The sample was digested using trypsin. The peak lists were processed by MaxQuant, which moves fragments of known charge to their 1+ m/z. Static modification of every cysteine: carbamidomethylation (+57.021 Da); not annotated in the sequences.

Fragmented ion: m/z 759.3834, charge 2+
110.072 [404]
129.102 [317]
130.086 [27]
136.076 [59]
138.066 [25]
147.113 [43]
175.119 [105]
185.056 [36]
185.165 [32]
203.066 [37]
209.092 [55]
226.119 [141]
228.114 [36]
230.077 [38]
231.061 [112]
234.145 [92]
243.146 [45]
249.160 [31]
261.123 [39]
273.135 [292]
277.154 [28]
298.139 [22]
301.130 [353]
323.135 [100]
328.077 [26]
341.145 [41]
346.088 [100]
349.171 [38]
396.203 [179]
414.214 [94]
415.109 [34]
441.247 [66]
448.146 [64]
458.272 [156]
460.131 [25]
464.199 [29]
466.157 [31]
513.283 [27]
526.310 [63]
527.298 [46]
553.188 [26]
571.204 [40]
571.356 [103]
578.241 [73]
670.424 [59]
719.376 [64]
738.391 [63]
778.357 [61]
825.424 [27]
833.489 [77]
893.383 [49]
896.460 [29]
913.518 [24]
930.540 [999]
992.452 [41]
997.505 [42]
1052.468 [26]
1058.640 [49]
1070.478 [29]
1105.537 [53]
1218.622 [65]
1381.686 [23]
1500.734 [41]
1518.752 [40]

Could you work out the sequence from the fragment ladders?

Neutral mass 1516.752 Da (precursor m/z 759.3834, 2+).

y ions read from the C-terminal end; the starting point is water plus a proton (19.018):
y1 175.119: +156.101 = R
y? 458.272: +283.153 = a gap, not read here
y? 571.356: +113.084 = L/I
y? 670.424: +99.068 = V
y? 833.489: +163.065 = Y
y? 930.540: +97.051 = P
y? 1058.640: +128.100 = K
Remainder from the last y ion to MH+: 459.12 = a gap, not read here

With a proton (1.007) as the starting point, the b ladder from the N-terminus reads:
b2 231.061: +230.054 = possibly D + D
b3 346.088: +115.027 = possibly D
b4 460.131: +114.043 = N

What the steps support is <gap 230.054><gap 115.027>NKPYVL<gap 283.153>R; they leave the rest open. Leu and Ile weigh the same, so both are written L.

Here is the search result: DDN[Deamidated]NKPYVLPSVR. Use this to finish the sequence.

Gap 230.054 -> DD (230.054)
Gap 115.027 -> N[Deamidated] (115.027)
Gap 283.153 -> PSV (283.153)
The whole peptide comes to 1516.752 Da, against 1516.752 measured.

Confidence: high, 98%
Interpreted peaks: 136.076 [imm. Y], 175.119 [y1], 203.066 [a2], 231.061 [b2], 328.077 [b3-H2O], 346.088 [b3], 441.247 [y4-NH3], 458.272 [y4], 460.131 [b4], 571.204 [b5-NH3], 571.356 [y5], 670.424 [y6], 833.489 [y7], 913.518 [y8-NH3], 930.540 [y8], 1058.640 [y9]